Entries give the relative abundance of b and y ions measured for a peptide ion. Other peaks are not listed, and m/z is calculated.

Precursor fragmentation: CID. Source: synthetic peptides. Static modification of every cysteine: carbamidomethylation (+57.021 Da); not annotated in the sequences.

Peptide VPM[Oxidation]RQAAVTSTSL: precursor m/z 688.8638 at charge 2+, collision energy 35
Mz 219.1339 | intensity 4 | ann y2 / Mz 320.1816 | intensity 6 | ann y3 / Mz 344.1638 | intensity 2 | ann b3 / Mz 385.7025 | intensity 3 | ann b7^2 / Mz 407.2137 | intensity 6 | ann y4 / Mz 435.2367 | intensity 3 | ann b8^2 / Mz 485.7606 | intensity 8 | ann b9^2 / Mz 500.2650 | intensity 3 | ann b4 /
Mz 508.2613 | intensity 29 | ann y5 / Mz 517.2855 | intensity 1 | ann y10^2 / Mz 529.2766 | intensity 12 | ann b10^2 / Mz 579.8004 | intensity 17 | ann b11^2 / Mz 590.8032 | intensity 3 | ann y11^2 / Mz 607.3297 | intensity 15 | ann y6 / Mz 623.3165 | intensity 18 | ann b12^2 / Mz 639.3295 | intensity 34 | ann y12^2 /
Mz 678.3668 | intensity 3 | ann y7 / Mz 699.3607 | intensity 12 | ann b6 / Mz 749.4039 | intensity 2 | ann y8 / Mz 770.3978 | intensity 28 | ann b7 / Mz 869.4662 | intensity 100 | ann b8 / Mz 877.4625 | intensity 2 | ann y9 / Mz 970.5139 | intensity 33 | ann b9 / Mz 1033.5636 | intensity 4 | ann y10 /
Mz 1057.5459 | intensity 14 | ann b10 / Mz 1158.5936 | intensity 6 | ann b11 / Mz 1180.5990 | intensity 2 | ann y11

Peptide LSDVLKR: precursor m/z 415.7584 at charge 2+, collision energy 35
Mz 175.1190 | intensity 90 | ann y1 / Mz 201.1234 | intensity 24 | ann b2 / Mz 258.1868 | intensity 8 | ann y4^2 / Mz 303.2139 | intensity 31 | ann y2 / Mz 316.1503 | intensity 88 | ann b3 / Mz 328.7025 | intensity 39 | ann b6^2 / Mz 359.2163 | intensity 100 | ann y6^2 / Mz 515.3664 | intensity 39 | ann y4 /
Mz 528.3028 | intensity 10 | ann b5 / Mz 630.3933 | intensity 71 | ann y5 / Mz 656.3978 | intensity 12 | ann b6 / Mz 717.4254 | intensity 22 | ann y6

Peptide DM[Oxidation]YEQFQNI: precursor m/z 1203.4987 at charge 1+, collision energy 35
Mz 374.2034 | intensity 2 | ann y3 / Mz 426.1329 | intensity 3 | ann b3 / Mz 521.2719 | intensity 11 | ann y4 / Mz 555.1755 | intensity 16 | ann b4 / Mz 649.3304 | intensity 19 | ann y5 / Mz 683.2341 | intensity 31 | ann b5 / Mz 778.3730 | intensity 7 | ann y6 / Mz 830.3026 | intensity 100 | ann b6 /
Mz 941.4363 | intensity 24 | ann y7 / Mz 958.3611 | intensity 82 | ann b7 / Mz 1072.4041 | intensity 78 | ann b8 / Mz 1088.4717 | intensity 1 | ann y8

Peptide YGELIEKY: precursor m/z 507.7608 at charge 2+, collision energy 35
Mz 182.0812 | intensity 41 | ann y1 / Mz 221.0921 | intensity 43 | ann b2 / Mz 276.6550 | intensity 1 | ann y4^2 / Mz 310.1761 | intensity 47 | ann y2 / Mz 333.1971 | intensity 2 | ann y5^2 / Mz 350.1347 | intensity 64 | ann b3 / Mz 397.7184 | intensity 2 | ann y6^2 / Mz 417.2238 | intensity 9 | ann b7^2 /
Mz 426.2291 | intensity 1 | ann y7^2 / Mz 439.2187 | intensity 72 | ann y3 / Mz 463.2187 | intensity 56 | ann b4 / Mz 552.3028 | intensity 100 | ann y4 / Mz 576.3028 | intensity 43 | ann b5 / Mz 665.3868 | intensity 78 | ann y5 / Mz 705.3454 | intensity 42 | ann b6 / Mz 794.4294 | intensity 40 | ann y6 /
Mz 833.4404 | intensity 79 | ann b7 / Mz 851.4509 | intensity 39 | ann y7

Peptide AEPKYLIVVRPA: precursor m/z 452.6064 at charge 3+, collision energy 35
Mz 187.1077 | intensity 2 | ann y2 / Mz 201.0870 | intensity 23 | ann b2 / Mz 213.6210 | intensity 1 | ann b4^2 / Mz 221.6423 | intensity 2 | ann y4^2 / Mz 271.1765 | intensity 26 | ann y5^2 / Mz 327.7185 | intensity 6 | ann y6^2 / Mz 343.2088 | intensity 12 | ann y3 / Mz 351.6947 | intensity 5 | ann b6^2 /
Mz 408.2367 | intensity 41 | ann b7^2 / Mz 426.2347 | intensity 2 | ann b4 / Mz 442.2773 | intensity 47 | ann y4 / Mz 457.7709 | intensity 4 | ann b8^2 / Mz 507.3051 | intensity 6 | ann b9^2 / Mz 541.3456 | intensity 49 | ann y5 / Mz 578.3661 | intensity 100 | ann y10^2 / Mz 585.3557 | intensity 5 | ann b10^2 /
Mz 654.4297 | intensity 3 | ann y6 / Mz 702.3821 | intensity 17 | ann b6 / Mz 815.4662 | intensity 24 | ann b7 / Mz 914.5346 | intensity 2 | ann b8

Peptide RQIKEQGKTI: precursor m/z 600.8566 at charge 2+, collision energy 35
Mz 233.1496 | intensity 2 | ann y2 / Mz 361.2445 | intensity 2 | ann y3 / Mz 398.2510 | intensity 6 | ann b3 / Mz 484.7854 | intensity 100 | ann b8^2 / Mz 522.8060 | intensity 5 | ann y9^2 / Mz 526.3460 | intensity 13 | ann b4 / Mz 535.3093 | intensity 27 | ann b9^2 / Mz 546.3246 | intensity 5 | ann y5 /
Mz 655.3886 | intensity 10 | ann b5 / Mz 783.4471 | intensity 11 | ann b6 / Mz 803.4622 | intensity 3 | ann y7 / Mz 840.4686 | intensity 7 | ann b7 / Mz 916.5462 | intensity 1 | ann y8 / Mz 968.5636 | intensity 5 | ann b8

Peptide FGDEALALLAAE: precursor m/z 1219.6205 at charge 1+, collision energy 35
Mz 587.3399 | intensity 3 | ann y6 / Mz 633.2878 | intensity 3 | ann b6 / Mz 700.4240 | intensity 3 | ann y7 / Mz 704.3250 | intensity 8 | ann b7 / Mz 771.4611 | intensity 2 | ann y8 / Mz 817.4091 | intensity 29 | ann b8 / Mz 900.5037 | intensity 3 | ann y9 / Mz 930.4931 | intensity 49 | ann b9 /
Mz 1001.5302 | intensity 85 | ann b10 / Mz 1072.5521 | intensity 100 | ann y11

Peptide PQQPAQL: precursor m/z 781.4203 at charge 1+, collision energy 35
Mz 226.1186 | intensity 7 | ann b2 / Mz 260.1605 | intensity 4 | ann y2 / Mz 331.1976 | intensity 3 | ann y3 / Mz 354.1772 | intensity 83 | ann b3 / Mz 428.2504 | intensity 94 | ann y4 / Mz 451.2299 | intensity 2 | ann b4 / Mz 522.2671 | intensity 23 | ann b5 / Mz 556.3090 | intensity 42 | ann y5 /
Mz 650.3256 | intensity 100 | ann b6 / Mz 684.3675 | intensity 3 | ann y6

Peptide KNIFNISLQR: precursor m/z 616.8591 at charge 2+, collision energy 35
Mz 175.1190 | intensity 2 | ann y1 / Mz 243.1452 | intensity 8 | ann b2 / Mz 303.1775 | intensity 7 | ann y2 / Mz 356.2292 | intensity 13 | ann b3 / Mz 409.2320 | intensity 1 | ann b7^2 / Mz 416.2616 | intensity 8 | ann y3 / Mz 495.7902 | intensity 1 | ann y8^2 / Mz 503.2936 | intensity 71 | ann y4 /
Mz 529.8033 | intensity 1 | ann b9^2 / Mz 552.8116 | intensity 6 | ann y9^2 / Mz 730.4206 | intensity 66 | ann y6 / Mz 817.4567 | intensity 4 | ann b7 / Mz 877.4890 | intensity 96 | ann y7 / Mz 930.5407 | intensity 4 | ann b8 / Mz 990.5731 | intensity 53 | ann y8 / Mz 1058.5994 | intensity 8 | ann b9 /
Mz 1104.6160 | intensity 100 | ann y9

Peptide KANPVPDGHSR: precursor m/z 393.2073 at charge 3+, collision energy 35
Mz 175.1190 | intensity 14 | ann y1 / Mz 200.1394 | intensity 5 | ann b2 / Mz 228.6193 | intensity 34 | ann y4^2 / Mz 255.6554 | intensity 17 | ann b5^2 / Mz 262.1510 | intensity 5 | ann y2 / Mz 314.1823 | intensity 15 | ann b3 / Mz 334.6592 | intensity 95 | ann y6^2 / Mz 384.1934 | intensity 15 | ann y7^2 /
Mz 411.2350 | intensity 46 | ann b4 / Mz 432.7198 | intensity 10 | ann y8^2 / Mz 456.2314 | intensity 12 | ann y4 / Mz 458.7354 | intensity 5 | ann b9^2 / Mz 489.7412 | intensity 5 | ann y9^2 / Mz 502.2514 | intensity 25 | ann b10^2 / Mz 510.3035 | intensity 31 | ann b5 / Mz 525.2598 | intensity 15 | ann y10^2 /
Mz 571.2583 | intensity 5 | ann y5 / Mz 668.3110 | intensity 100 | ann y6 / Mz 722.3832 | intensity 15 | ann b7

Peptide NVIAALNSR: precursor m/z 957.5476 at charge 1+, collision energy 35
Mz 327.2027 | intensity 44 | ann b3 / Mz 376.1939 | intensity 21 | ann y3 / Mz 398.2398 | intensity 42 | ann b4 / Mz 469.2769 | intensity 100 | ann b5 / Mz 489.2780 | intensity 21 | ann y4 / Mz 560.3151 | intensity 34 | ann y5 / Mz 582.3610 | intensity 56 | ann b6 / Mz 631.3522 | intensity 36 | ann y6 /
Mz 696.4039 | intensity 15 | ann b7 / Mz 744.4363 | intensity 25 | ann y7 / Mz 783.4359 | intensity 23 | ann b8 / Mz 843.5047 | intensity 14 | ann y8

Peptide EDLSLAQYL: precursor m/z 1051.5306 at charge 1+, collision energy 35
Mz 423.2238 | intensity 6 | ann y3 / Mz 494.2609 | intensity 9 | ann y4 / Mz 558.2770 | intensity 7 | ann b5 / Mz 607.3450 | intensity 8 | ann y5 / Mz 629.3141 | intensity 17 | ann b6 / Mz 694.3770 | intensity 7 | ann y6 / Mz 757.3727 | intensity 38 | ann b7 / Mz 807.4611 | intensity 11 | ann y7 /
Mz 920.4360 | intensity 100 | ann b8 / Mz 922.4880 | intensity 1 | ann y8

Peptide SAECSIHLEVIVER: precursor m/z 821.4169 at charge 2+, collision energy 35
Mz 288.1190 | intensity 4 | ann b3 / Mz 304.1616 | intensity 10 | ann y2 / Mz 393.1660 | intensity 2 | ann b7^2 / Mz 403.2299 | intensity 16 | ann y3 / Mz 429.2582 | intensity 4 | ann y7^2 / Mz 448.1497 | intensity 8 | ann b4 / Mz 449.7080 | intensity 4 | ann b8^2 / Mz 497.7876 | intensity 10 | ann y8^2 /
Mz 514.2293 | intensity 4 | ann b9^2 / Mz 516.3140 | intensity 22 | ann y4 / Mz 535.1817 | intensity 8 | ann b5 / Mz 554.3297 | intensity 4 | ann y9^2 / Mz 563.7635 | intensity 12 | ann b10^2 / Mz 597.8457 | intensity 10 | ann y10^2 / Mz 615.3824 | intensity 22 | ann y5 / Mz 620.3055 | intensity 4 | ann b11^2 /
Mz 648.2657 | intensity 8 | ann b6 / Mz 669.8397 | intensity 8 | ann b12^2 / Mz 677.8610 | intensity 24 | ann y11^2 / Mz 734.3610 | intensity 14 | ann b13^2 / Mz 742.3823 | intensity 27 | ann y12^2 / Mz 744.4250 | intensity 43 | ann y6 / Mz 777.9009 | intensity 43 | ann y13^2 / Mz 785.3246 | intensity 51 | ann b7 /
Mz 857.5091 | intensity 43 | ann y7 / Mz 898.4088 | intensity 16 | ann b8 / Mz 994.5680 | intensity 100 | ann y8 / Mz 1027.4513 | intensity 24 | ann b9 / Mz 1107.6521 | intensity 24 | ann y9 / Mz 1126.5198 | intensity 20 | ann b10 / Mz 1194.6841 | intensity 25 | ann y10 / Mz 1239.6038 | intensity 16 | ann b11 /
Mz 1338.6722 | intensity 8 | ann b12 / Mz 1354.7147 | intensity 10 | ann y11 / Mz 1467.7148 | intensity 14 | ann b13

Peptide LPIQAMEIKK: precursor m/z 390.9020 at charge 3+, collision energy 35
Mz 147.1128 | intensity 1 | ann y1 / Mz 194.6496 | intensity 2 | ann y3^2 / Mz 211.1441 | intensity 4 | ann b2 / Mz 275.2078 | intensity 1 | ann y2 / Mz 360.2097 | intensity 2 | ann y6^2 / Mz 424.2390 | intensity 2 | ann y7^2 / Mz 452.2867 | intensity 1 | ann b4 / Mz 480.7810 | intensity 16 | ann y8^2 /
Mz 512.7966 | intensity 2 | ann b9^2 / Mz 517.3344 | intensity 4 | ann y4 / Mz 523.3239 | intensity 3 | ann b5 / Mz 529.3074 | intensity 100 | ann y9^2 / Mz 648.3749 | intensity 1 | ann y5 / Mz 719.4120 | intensity 1 | ann y6 / Mz 783.4069 | intensity 1 | ann b7